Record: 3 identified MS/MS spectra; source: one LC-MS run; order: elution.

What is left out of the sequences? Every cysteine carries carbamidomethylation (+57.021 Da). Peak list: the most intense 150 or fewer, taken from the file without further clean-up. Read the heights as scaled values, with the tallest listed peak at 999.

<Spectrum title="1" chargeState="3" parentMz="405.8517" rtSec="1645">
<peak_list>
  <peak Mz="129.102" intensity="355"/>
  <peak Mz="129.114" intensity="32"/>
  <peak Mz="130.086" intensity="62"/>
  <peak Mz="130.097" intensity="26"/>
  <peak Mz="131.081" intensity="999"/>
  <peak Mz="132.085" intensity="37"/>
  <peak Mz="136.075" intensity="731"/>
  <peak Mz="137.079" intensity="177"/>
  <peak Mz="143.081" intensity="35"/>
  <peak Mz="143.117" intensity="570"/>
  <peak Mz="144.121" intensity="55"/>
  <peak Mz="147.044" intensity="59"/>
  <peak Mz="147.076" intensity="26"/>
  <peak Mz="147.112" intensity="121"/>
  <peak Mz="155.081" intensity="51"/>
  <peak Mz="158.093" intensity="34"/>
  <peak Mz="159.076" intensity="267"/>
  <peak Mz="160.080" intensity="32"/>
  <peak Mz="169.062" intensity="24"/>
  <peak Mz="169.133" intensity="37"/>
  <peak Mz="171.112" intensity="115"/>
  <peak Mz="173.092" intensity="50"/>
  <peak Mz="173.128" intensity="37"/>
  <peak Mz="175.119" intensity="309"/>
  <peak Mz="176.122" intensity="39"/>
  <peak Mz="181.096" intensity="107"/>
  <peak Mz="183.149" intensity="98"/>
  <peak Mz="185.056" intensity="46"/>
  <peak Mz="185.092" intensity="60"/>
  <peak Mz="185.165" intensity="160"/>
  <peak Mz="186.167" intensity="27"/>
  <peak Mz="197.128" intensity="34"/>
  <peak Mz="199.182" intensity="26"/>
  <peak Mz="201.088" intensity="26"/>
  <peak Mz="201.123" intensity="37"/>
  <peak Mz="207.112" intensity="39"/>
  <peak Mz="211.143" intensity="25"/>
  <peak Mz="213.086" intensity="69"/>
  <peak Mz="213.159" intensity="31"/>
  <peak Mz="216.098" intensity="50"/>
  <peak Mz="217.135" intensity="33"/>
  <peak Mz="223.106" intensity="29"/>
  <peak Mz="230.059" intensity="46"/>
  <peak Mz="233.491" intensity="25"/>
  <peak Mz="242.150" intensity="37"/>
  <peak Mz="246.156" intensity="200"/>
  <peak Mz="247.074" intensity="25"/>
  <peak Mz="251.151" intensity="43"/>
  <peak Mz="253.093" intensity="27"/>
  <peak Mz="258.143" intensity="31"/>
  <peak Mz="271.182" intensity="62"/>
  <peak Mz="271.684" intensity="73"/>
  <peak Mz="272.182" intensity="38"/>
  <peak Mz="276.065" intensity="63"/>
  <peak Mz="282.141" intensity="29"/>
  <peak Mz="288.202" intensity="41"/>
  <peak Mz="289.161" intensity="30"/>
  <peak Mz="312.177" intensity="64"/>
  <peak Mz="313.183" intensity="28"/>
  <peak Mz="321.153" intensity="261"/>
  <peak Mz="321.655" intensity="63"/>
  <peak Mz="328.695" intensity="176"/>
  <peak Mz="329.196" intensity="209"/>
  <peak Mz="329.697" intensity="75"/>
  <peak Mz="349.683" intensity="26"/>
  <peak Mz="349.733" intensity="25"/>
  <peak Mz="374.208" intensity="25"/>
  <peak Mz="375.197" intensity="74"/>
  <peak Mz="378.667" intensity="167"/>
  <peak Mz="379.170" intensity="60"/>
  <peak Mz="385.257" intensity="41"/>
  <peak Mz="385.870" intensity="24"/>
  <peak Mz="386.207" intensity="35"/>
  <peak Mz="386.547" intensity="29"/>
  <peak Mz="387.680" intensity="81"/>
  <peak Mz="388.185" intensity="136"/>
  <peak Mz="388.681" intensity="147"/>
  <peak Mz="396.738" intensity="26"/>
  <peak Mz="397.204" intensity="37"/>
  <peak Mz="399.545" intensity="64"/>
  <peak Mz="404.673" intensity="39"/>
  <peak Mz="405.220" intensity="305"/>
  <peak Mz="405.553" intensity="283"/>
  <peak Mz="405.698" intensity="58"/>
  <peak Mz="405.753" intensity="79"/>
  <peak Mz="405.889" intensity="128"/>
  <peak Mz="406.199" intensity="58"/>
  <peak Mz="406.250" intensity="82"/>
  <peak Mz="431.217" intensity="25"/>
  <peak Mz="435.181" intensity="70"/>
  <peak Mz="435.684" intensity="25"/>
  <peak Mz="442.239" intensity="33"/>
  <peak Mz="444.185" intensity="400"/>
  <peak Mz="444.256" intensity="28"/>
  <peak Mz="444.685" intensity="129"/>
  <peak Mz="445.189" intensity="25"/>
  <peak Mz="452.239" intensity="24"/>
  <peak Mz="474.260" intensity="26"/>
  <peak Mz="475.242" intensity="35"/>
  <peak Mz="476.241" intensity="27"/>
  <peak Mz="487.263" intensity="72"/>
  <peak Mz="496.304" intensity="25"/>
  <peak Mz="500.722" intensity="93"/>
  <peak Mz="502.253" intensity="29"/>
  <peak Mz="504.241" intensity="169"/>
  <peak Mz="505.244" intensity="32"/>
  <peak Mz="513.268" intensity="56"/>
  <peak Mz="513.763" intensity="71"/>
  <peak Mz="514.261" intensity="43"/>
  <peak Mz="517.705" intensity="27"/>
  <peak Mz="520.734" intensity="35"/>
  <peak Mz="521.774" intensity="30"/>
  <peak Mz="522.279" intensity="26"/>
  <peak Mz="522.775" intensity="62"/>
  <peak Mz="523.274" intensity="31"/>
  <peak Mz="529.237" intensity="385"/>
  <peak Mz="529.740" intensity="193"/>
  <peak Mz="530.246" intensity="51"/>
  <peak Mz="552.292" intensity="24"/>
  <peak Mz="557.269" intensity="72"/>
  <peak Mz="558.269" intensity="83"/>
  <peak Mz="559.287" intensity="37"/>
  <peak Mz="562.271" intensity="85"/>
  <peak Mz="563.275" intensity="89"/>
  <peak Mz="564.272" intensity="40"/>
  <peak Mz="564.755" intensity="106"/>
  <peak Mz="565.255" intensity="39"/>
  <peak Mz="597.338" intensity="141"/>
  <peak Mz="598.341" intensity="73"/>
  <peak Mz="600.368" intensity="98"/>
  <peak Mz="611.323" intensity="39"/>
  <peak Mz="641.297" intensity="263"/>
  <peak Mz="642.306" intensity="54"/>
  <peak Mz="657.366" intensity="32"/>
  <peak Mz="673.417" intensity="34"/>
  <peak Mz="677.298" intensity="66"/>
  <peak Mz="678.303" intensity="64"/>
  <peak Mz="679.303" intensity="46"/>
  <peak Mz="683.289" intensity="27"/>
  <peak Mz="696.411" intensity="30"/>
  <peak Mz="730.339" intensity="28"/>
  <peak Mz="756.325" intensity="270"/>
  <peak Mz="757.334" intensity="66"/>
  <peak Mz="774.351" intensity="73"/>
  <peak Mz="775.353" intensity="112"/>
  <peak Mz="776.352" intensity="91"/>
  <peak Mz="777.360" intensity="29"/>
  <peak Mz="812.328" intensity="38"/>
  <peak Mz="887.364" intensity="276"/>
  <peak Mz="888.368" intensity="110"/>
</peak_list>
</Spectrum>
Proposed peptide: SAGIMDHEEAR (99%)
Molecular formula: C48H78N16O19S | Measured neutral mass: 1214.533 Da | Order not fixed by the main ion series: none
Matched peaks:
175.119: y(1)
246.156: y(2)
375.197: y(3)
504.241: y(4)
641.297: y(5)
321.153: y(5)(2+)
756.325: y(6)
378.667: y(6)(2+)
887.364: y(7)
444.185: y(7)(2+)
500.722: y(8)(2+)
529.237: y(9)(2+)
564.755: y(10)(2+)
159.076: b(2)
216.098: b(3)
158.093: y(1)-NH3
435.181: y(7)-H2O(2+)
131.081: a(2)
143.117: internal GI-CO
171.112: internal GI
173.092: internal EA-CO
201.088: internal EA
242.150: internal AGI
247.074: internal MD
253.093: internal DH
129.114: imm(R)
132.085: a(2) isotope
144.121: internal GI-CO isotope
160.080: b(2) isotope
176.122: y(1) isotope
321.655: y(5)(2+) isotope
379.170: y(6)(2+) isotope
435.684: y(7)-H2O(2+) isotope
444.685: y(7)(2+) isotope
445.189: y(7)(2+) 2nd isotope
505.244: y(4) isotope
529.740: y(9)(2+) isotope
530.246: y(9)(2+) 2nd isotope
565.255: y(10)(2+) isotope
642.306: y(5) isotope
757.334: y(6) isotope
888.368: y(7) isotope

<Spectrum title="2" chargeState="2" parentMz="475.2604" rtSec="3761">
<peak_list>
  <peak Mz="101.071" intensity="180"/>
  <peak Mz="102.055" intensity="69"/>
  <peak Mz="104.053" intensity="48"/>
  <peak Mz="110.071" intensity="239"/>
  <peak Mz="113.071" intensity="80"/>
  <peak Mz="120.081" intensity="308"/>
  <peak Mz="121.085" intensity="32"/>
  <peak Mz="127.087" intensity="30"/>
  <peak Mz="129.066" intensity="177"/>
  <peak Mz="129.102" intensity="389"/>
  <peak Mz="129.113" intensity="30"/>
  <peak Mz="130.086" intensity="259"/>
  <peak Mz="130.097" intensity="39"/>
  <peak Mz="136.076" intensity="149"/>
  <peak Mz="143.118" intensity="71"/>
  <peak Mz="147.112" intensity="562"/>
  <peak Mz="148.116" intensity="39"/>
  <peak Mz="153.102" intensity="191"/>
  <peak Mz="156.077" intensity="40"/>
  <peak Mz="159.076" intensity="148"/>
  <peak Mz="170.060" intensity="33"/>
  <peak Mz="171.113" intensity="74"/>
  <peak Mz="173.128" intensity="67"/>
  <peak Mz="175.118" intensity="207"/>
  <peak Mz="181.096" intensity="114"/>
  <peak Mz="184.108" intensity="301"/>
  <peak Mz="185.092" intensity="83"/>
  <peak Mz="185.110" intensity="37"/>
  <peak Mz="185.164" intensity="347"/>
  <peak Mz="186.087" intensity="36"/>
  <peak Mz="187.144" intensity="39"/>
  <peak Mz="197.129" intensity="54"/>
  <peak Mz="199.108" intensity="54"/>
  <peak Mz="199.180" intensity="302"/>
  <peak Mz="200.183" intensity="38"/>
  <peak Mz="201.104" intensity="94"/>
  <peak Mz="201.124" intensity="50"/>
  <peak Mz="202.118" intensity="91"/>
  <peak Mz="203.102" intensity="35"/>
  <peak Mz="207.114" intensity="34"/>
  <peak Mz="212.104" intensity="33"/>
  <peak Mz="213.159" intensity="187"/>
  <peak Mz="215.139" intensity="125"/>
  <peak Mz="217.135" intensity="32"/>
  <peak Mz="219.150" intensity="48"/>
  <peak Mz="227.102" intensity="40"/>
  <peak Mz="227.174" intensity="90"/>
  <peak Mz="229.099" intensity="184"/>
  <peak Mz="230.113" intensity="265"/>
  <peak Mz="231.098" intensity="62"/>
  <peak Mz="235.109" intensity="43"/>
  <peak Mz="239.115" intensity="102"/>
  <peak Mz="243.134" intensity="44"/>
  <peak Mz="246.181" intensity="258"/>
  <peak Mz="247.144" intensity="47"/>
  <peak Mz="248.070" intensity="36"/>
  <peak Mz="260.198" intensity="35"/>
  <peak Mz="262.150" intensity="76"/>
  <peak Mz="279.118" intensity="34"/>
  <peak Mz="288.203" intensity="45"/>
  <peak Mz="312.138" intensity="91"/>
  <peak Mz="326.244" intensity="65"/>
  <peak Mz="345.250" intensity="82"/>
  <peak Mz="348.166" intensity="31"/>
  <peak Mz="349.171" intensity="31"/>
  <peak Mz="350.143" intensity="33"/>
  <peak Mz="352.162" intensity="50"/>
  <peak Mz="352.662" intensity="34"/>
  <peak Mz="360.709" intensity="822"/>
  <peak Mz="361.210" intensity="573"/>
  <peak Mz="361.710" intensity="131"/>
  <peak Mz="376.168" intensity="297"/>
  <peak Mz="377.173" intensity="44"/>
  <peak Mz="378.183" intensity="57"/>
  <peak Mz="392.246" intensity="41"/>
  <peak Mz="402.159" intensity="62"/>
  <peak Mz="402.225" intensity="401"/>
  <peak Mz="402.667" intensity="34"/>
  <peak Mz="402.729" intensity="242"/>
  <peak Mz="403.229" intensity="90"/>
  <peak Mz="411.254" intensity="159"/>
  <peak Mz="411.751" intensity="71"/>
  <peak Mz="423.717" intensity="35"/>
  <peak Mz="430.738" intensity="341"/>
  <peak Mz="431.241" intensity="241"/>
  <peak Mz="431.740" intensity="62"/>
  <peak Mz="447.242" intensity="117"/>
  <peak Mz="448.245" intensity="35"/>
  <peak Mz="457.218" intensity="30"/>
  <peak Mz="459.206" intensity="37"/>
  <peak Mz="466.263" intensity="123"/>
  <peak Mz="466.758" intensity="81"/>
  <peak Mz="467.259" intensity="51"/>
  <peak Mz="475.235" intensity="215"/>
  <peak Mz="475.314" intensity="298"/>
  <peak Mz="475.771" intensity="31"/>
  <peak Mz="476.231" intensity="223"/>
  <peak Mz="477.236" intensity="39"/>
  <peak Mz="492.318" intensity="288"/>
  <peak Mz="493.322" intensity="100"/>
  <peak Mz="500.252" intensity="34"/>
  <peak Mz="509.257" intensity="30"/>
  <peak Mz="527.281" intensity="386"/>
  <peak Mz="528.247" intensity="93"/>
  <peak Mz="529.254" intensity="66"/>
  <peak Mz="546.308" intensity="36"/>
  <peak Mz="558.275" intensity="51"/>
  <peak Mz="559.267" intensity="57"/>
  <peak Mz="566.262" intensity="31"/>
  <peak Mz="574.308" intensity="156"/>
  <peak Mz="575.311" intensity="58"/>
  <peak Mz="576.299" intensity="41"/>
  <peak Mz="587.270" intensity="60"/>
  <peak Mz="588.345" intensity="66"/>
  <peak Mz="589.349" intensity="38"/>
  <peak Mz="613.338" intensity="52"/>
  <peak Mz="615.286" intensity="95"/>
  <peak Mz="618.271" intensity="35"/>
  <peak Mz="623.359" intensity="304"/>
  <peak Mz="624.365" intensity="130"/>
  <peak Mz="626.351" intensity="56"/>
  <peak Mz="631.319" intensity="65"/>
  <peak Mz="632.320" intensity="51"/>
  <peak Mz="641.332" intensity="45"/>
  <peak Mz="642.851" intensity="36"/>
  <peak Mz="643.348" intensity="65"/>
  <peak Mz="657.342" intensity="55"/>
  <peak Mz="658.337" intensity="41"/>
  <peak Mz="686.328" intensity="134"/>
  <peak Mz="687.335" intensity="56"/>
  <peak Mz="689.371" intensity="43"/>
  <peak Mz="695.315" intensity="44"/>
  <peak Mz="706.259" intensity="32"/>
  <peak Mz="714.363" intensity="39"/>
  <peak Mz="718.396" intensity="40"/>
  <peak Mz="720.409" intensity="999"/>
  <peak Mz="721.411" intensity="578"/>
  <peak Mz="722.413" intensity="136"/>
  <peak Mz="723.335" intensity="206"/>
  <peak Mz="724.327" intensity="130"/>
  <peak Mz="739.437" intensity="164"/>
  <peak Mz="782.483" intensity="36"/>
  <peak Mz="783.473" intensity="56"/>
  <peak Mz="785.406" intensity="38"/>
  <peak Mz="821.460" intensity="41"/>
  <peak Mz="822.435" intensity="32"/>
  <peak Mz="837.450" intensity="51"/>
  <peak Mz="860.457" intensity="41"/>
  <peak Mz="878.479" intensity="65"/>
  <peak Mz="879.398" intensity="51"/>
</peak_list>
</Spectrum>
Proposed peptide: AGTPMFVVK (99%)
Molecular formula: C44H72N10O11S | Measured neutral mass: 948.506 Da | Order not fixed by the main ion series: none
Matched peaks:
147.112: y(1)
246.181: y(2)
345.250: y(3)
492.318: y(4)
623.359: y(5)
720.409: y(6)
360.709: y(6)(2+)
821.460: y(7)
878.479: y(8)
129.066: b(2)
230.113: b(3)
129.102: y(1)-H2O
130.086: y(1)-NH3
402.225: y(7)-H2O(2+)
430.738: y(8)-H2O(2+)
212.104: b(3)-H2O
587.270: b(6)-H2O
686.328: b(7)-H2O
785.406: b(8)-H2O
101.071: a(2)
202.118: a(3)
159.076: internal GT
171.113: internal TP-CO
181.096: internal TP-H2O
199.108: internal TP
201.104: internal PM-CO
219.150: internal FV-CO
229.099: internal PM
247.144: internal FV
279.118: internal MF
376.168: internal PMF
378.183: internal MFV
475.235: internal PMFV
574.308: internal PMFVV
104.053: imm(M)
120.081: imm(F)
121.085: imm(F) isotope
148.116: y(1) isotope
361.210: y(6)(2+) isotope
361.710: y(6)(2+) 2nd isotope
377.173: internal PMF isotope
402.729: y(7)-H2O(2+) isotope
403.229: y(7)-H2O(2+) 2nd isotope
431.241: y(8)-H2O(2+) isotope
431.740: y(8)-H2O(2+) 2nd isotope
493.322: y(4) isotope
575.311: internal PMFVV isotope
624.365: y(5) isotope
687.335: b(7)-H2O isotope
721.411: y(6) isotope
722.413: y(6) 2nd isotope

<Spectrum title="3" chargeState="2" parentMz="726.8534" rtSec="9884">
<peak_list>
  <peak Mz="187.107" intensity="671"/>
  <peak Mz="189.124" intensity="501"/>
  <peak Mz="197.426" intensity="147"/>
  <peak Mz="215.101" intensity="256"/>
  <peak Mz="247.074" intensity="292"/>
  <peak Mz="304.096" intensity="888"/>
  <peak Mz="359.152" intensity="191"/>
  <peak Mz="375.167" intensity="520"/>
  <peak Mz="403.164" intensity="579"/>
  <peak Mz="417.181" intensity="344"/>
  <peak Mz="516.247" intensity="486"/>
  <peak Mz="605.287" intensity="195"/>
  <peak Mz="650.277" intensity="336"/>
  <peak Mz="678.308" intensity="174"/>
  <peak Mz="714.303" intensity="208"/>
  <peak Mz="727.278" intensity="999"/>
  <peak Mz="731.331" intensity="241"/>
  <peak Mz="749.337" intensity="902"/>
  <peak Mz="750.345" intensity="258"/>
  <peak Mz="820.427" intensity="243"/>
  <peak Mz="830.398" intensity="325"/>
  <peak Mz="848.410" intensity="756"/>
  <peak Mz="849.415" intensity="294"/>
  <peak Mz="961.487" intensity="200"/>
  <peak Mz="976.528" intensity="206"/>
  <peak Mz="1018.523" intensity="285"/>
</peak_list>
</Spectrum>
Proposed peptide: AGYTEQVVIGMDVA (90%)
Molecular formula: C63H101N15O22S | Measured neutral mass: 1451.692 Da | Order not fixed by the main ion series: A1-Q6, M11-D12, V13-A14
Matched peaks:
189.124: y(2)
605.287: y(6)
650.277: b(6)
749.337: b(7)
848.410: b(8)
961.487: b(9)
1018.523: b(10)
417.181: y(4)-H2O
375.167: b(4)-H2O
731.331: b(7)-H2O
830.398: b(8)-H2O
187.107: internal DV-CO
215.101: internal DV
247.074: internal MD
304.096: internal GMD
359.152: internal TEQ
403.164: internal GMDV
750.345: b(7) isotope
849.415: b(8) isotope

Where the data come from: Taxonomy: Cricetulus griseus. The study asks how lowering culture temperature changes the proteome of a monoclonal antibody-producing CHO-K1 cell line. Shake-flask cultures were grown at 37 °C, and after 48 h some flasks were shifted to 31 °C while the others stayed at 37 °C. Cells were sampled for label-free LC-MS/MS proteomics. Cells were lysed in RIPA buffer with sonication, then digested with trypsin by semi-automated SP3. Peptides were separated by nano C18 reversed-phase LC with a 150 min gradient and analysed by Orbitrap DDA (top 20 HCD) in positive mode. Recorded for this sample: strain: CHO-K1 (monoclonal antibody producing); material: cells; medium: SFM-II; treatment: temperature shift to 31 °C. Peptides were produced with trypsin as the protease. Acquired on Orbitrap Eclipse with HCD.